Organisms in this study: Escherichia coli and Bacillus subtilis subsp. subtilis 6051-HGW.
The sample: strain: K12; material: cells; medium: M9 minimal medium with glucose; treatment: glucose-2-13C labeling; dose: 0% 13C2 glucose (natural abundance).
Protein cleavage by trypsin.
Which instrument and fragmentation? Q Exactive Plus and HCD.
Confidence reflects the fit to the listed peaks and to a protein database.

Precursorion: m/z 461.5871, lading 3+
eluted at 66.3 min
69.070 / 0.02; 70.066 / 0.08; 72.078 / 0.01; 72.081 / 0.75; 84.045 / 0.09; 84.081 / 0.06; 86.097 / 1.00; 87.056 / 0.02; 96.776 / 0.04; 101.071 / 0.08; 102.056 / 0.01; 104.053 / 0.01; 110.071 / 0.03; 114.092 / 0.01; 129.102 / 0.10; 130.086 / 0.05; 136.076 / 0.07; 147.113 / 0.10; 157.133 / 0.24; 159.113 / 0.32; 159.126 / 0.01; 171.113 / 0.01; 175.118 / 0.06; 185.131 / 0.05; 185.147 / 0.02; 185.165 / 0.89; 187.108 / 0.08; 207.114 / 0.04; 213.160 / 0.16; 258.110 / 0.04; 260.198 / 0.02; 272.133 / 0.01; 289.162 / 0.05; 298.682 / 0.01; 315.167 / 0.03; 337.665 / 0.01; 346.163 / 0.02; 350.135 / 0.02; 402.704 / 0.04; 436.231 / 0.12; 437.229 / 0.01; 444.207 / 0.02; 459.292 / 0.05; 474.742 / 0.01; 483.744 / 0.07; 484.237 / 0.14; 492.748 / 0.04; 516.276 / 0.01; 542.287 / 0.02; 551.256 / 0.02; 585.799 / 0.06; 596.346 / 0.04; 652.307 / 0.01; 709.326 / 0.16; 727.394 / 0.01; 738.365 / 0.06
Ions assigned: y(1) +K at 147.113 | y(2) +I at 260.198 | y(4) +AQ at 459.292 | y(5) +H at 596.346 | y(5)++ at 298.682 | y(6) +M at 727.394 | y(8)++ +QE at 492.748 | y(9)++ +V at 542.287 | y(10)++ +S at 585.799 | b(2) +VI at 213.160 | y(1)-H2O at 129.102 | y(1)-NH3 at 130.086 | y(8)-H2O++ at 483.744 | y(8)-NH3++ at 484.237 | a(2) at 185.165 | int. SV-CO at 159.113 | int. SV at 187.108 | int. QE at 258.110 | int. SVQ at 315.167 | int. SVQE at 444.207 | imm V at 72.081 | imm E-H2O at 84.045 | imm K-NH3 at 84.081 | imm L/I at 86.097 | imm Q at 101.071 | imm E at 102.056 | imm M at 104.053 | imm H at 110.071
Best match: VISVQEMHAQIK (confidence 99%)
PTMs: none; Formula: C60H103N17O18S; Intensity explained: 77%; Backbone bonds with an ion: 8 of 11; Source protein: Carbamoyl phosphate synthase large chain (carB, P63737); Residues: 1062-1073; Species: Escherichia coli; Order not fixed by the main ion series: V1-I2, Q5-E6, A9-Q10
Likely co-fragmented peptide: VLGTDGFGR (2+), giving y(1) at 175.118 | y(4) at 436.231 | y(5) at 551.256 | y(6) at 652.307 | y(7) at 709.326